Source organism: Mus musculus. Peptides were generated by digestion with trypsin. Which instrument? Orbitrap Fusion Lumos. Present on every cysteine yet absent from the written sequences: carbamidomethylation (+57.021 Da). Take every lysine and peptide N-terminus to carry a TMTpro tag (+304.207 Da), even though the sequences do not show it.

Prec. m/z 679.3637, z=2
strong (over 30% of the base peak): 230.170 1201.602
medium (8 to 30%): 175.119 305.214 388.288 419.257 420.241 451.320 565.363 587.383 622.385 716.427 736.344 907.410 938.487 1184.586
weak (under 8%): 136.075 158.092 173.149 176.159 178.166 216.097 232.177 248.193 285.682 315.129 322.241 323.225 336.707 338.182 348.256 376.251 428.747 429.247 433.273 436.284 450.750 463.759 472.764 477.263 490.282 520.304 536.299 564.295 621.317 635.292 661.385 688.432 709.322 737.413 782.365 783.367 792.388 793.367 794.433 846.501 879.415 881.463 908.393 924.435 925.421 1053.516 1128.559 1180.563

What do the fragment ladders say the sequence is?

For precursor m/z 679.3637 and charge 2+: neutral mass 1356.713 Da.

For the y series, read from the C-terminus and start from water plus a proton (19.018):
y1 451.320: +432.302 = K(+304.21)
y2 565.363: +114.043 = N
y3 622.385: +57.022 = G
y4 737.413: +115.028 = D
y5 794.433: +57.020 = G
y6 881.463: +87.030 = S
y7 938.487: +57.024 = G
End of the y ladder to MH+: 419.23 = D with the terminal +304.21

Series: b; read from: N-terminus; start: a proton (1.007):
b1 420.241: +419.234 = D with the terminal +304.21
b2 477.263: +57.022 = G
b3 564.295: +87.032 = S
b4 621.317: +57.022 = G
b5 736.344: +115.027 = D
b6 793.367: +57.023 = G
b7 907.410: +114.043 = N
Spacing between the final b ion and MH+ minus water: 432.30 = K(+304.21)

Match = DGSGDGNK, mass (calc.) = 1356.713 Da.

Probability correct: 99%
Matched peaks:
mz,ion
305.21,cleaved tag
420.24,b1
451.32,y1
477.26,b2
536.30,a3
564.30,b3
565.36,y2
621.32,b4
622.39,y3
736.34,b5
737.41,y4
793.37,b6
794.43,y5
879.42,a7
881.46,y6
907.41,b7
938.49,y7